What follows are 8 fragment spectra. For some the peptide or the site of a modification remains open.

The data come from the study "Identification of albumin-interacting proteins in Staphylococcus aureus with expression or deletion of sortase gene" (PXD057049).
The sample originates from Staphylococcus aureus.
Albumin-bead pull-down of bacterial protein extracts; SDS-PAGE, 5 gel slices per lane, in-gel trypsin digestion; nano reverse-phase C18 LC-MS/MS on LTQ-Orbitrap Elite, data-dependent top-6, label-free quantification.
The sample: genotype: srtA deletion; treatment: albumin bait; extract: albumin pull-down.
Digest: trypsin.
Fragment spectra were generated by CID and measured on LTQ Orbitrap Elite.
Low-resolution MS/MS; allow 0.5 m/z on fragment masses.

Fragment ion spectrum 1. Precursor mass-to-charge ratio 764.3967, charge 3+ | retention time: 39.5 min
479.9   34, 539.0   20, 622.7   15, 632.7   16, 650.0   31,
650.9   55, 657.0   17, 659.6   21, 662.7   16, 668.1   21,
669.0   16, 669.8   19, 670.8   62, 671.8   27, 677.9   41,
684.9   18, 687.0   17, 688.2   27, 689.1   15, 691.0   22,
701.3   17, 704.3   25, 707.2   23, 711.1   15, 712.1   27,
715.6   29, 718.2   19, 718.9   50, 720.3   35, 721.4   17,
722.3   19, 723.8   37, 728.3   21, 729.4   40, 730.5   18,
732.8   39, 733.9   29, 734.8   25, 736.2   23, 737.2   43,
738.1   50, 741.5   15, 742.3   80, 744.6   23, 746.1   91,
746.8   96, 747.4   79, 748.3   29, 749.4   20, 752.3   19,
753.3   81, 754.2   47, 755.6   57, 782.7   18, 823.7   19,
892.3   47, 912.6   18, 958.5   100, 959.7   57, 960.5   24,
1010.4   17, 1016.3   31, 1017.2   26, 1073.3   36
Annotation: -
What it could be: no reliable match

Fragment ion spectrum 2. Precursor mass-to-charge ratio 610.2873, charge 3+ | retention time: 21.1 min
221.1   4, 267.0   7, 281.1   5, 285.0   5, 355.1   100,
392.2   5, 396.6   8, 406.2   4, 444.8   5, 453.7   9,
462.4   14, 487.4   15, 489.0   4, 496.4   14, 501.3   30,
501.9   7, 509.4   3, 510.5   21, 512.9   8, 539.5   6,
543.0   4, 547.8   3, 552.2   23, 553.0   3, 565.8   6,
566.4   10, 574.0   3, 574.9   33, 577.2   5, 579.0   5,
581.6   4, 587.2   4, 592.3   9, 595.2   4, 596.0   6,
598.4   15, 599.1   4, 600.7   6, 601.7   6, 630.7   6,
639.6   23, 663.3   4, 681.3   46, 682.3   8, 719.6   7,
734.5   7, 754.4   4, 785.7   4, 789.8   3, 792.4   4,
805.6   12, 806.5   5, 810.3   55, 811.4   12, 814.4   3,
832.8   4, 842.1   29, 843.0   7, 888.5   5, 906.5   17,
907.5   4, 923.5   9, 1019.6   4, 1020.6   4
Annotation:
392.2 y3+
552.2 y4+
681.3 y5+
810.3 y6+
923.5 y7+
462.4 y7++
512.9 y8++
734.5 b6+
805.6 b7+
906.5 b8+
1019.6 b9+
510.5 b9++
574.9 b10++
639.6 b11++
842.1 b14++
663.3 y5-H2O+
792.4 y6-H2O+
888.5 b8-H2O+
501.3 b9-H2O++
553.0 y4+ isotope
682.3 y5+ isotope
811.4 y6+ isotope
907.5 b8+ isotope
What it could be:
- LAKEYEATLEEC[+57.0215]C[+71.0371]AK (confidence 0.75)

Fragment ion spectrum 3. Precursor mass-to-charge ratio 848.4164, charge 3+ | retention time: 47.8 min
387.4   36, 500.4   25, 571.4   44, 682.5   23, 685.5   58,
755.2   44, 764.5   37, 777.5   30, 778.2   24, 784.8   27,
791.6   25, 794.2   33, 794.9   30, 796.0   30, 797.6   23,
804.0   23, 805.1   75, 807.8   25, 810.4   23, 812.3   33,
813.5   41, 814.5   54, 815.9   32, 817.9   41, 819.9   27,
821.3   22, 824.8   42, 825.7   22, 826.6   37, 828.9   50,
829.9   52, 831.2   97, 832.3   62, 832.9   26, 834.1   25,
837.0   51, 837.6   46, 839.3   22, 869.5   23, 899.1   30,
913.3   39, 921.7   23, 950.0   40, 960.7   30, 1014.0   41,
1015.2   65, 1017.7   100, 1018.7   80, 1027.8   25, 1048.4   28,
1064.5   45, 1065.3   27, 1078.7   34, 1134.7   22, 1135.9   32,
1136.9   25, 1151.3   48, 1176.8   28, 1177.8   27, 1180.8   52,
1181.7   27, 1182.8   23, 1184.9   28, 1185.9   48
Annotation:
387.4 y3+
500.4 y4+
571.4 y5+
685.5 y6+
813.5 y7+
960.7 y8+
1017.7 y9+
1180.8 y10+
950.0 y16++
1151.3 y19++
1064.5 b8+
682.5 b11++
1135.9 b19++
1184.9 b20++
1018.7 y9+ isotope
1065.3 b8+ isotope
1181.7 y10+ isotope
What it could be:
- QNC[+57.0215]DQFE[+14.0157]KLGEYGFQNALIVR (confidence 0.60)
- QNC[+57.0215]DQFEK[+14.0157]LGEYGFQNALIVR (confidence 0.15)
- QNC[+57.0215]DQFEKLGE[+14.0157]YGFQNALIVR (confidence 0.10)
- QNC[+57.0215]D[+14.0157]QFEKLGEYGFQNALIVR (confidence 0.05)

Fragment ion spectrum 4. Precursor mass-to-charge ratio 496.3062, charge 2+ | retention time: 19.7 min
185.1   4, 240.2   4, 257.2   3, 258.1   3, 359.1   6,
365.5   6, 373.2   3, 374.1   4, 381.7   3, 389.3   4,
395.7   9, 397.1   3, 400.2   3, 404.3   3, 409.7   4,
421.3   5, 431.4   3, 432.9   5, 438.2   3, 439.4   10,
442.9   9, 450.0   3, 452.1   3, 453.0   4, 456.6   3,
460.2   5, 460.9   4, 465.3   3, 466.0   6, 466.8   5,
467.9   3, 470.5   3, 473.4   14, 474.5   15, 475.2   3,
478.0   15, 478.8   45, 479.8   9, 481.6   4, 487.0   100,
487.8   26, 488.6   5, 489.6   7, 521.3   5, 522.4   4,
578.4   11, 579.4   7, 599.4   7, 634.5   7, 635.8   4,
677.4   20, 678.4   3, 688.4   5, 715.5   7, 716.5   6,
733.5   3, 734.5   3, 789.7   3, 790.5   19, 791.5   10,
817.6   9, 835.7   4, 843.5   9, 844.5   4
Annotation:
439.4 y3+
185.1 b2+
817.6 b7+
421.3 y3-H2O+
578.4 y4-NH3+
677.4 y5-NH3+
790.5 y6-NH3+
487.0 prec-H2O++
678.4 y5-NH3+ isotope
791.5 y6-NH3+ isotope
What it could be:
- ALIVRYTR (confidence 0.98)

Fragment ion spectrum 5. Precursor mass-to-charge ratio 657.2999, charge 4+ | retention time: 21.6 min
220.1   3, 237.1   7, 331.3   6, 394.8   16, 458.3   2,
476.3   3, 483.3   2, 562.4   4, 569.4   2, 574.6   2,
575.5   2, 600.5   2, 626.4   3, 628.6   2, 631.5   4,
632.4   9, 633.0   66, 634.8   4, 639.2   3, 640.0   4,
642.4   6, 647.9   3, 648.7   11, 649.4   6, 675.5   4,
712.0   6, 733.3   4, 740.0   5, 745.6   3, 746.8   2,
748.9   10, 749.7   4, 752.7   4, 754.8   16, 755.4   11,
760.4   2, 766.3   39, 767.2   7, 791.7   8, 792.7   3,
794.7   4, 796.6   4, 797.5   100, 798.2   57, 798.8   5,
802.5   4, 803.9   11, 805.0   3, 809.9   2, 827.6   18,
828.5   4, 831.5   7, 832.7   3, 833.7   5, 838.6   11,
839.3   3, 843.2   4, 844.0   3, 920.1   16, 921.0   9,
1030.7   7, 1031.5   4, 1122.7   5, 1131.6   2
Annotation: -
What it could be: no reliable match

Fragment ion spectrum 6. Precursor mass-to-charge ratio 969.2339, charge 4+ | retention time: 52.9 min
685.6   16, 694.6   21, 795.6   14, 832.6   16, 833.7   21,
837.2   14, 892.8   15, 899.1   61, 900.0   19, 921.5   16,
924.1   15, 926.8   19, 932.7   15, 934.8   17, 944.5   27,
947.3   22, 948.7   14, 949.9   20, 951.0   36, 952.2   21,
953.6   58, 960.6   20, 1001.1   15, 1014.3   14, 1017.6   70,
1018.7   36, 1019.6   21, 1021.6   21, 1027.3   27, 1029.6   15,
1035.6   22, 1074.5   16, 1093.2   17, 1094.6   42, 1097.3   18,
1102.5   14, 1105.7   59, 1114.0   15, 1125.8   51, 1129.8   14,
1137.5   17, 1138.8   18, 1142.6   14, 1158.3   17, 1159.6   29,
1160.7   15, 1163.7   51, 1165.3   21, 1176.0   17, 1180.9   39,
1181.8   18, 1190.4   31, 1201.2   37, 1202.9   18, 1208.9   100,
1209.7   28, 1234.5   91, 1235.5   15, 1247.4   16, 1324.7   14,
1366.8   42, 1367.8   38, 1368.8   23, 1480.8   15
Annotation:
685.6 y6+
960.6 y8+
1017.6 y9+
1180.9 y10+
1366.8 y12+
833.7 y14++
1035.6 y17++
1093.2 y18++
1094.6 y27+++
1208.9 y30+++
1159.6 b10+
899.1 b22+++
953.6 b23+++
1125.8 b28+++
1201.2 b30+++
795.6 y7-H2O+
1029.6 b9-NH3+
1142.6 b10-NH3+
1163.7 b29+++ or y10-NH3+
1018.7 y9+ isotope
1160.7 b10+ isotope
1181.8 y10+ isotope
1367.8 y12+ isotope
What it could be:
- HLVDEPQNLIKQNC[+57.0215]DQFEK[+58.0055]LGEYGFQNALIVR (confidence 0.50)
- HLVDEPQNLIK[+58.0055]QNC[+57.0215]DQFEKLGEYGFQNALIVR (confidence 0.20)

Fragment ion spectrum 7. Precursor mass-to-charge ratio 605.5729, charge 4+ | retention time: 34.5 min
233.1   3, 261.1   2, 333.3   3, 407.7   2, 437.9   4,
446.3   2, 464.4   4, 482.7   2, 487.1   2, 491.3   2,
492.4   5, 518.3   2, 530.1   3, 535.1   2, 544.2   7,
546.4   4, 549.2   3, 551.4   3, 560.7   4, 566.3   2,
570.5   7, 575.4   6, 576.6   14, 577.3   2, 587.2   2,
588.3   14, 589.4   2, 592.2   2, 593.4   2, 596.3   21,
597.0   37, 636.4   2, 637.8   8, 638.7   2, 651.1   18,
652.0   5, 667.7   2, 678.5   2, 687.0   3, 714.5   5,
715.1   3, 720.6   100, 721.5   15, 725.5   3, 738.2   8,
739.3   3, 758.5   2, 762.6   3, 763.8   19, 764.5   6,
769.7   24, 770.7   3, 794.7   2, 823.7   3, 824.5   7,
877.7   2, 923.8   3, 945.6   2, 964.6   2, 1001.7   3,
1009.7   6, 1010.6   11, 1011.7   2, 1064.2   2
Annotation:
651.1 y11++
794.7 y13++
637.8 y16+++
720.6 y18+++
769.7 y19+++
261.1 b2+
233.1 a2+
What it could be:
- LFTFHADIC[+71.0371]TLPDTEKQIKK (confidence 0.85)

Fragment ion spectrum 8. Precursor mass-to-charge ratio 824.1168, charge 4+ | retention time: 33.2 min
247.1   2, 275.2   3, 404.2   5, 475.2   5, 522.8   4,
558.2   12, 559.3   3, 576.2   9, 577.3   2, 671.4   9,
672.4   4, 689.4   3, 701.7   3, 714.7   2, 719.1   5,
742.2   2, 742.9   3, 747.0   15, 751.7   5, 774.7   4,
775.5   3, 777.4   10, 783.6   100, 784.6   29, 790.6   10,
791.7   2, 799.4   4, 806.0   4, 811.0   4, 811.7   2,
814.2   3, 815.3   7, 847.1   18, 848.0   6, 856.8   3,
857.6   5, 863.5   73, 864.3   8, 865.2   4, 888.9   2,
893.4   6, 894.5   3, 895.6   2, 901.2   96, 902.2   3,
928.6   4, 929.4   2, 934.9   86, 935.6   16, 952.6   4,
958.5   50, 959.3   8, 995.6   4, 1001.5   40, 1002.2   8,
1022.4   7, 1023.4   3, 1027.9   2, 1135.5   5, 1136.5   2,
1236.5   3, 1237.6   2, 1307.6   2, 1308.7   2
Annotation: -
What it could be: unassigned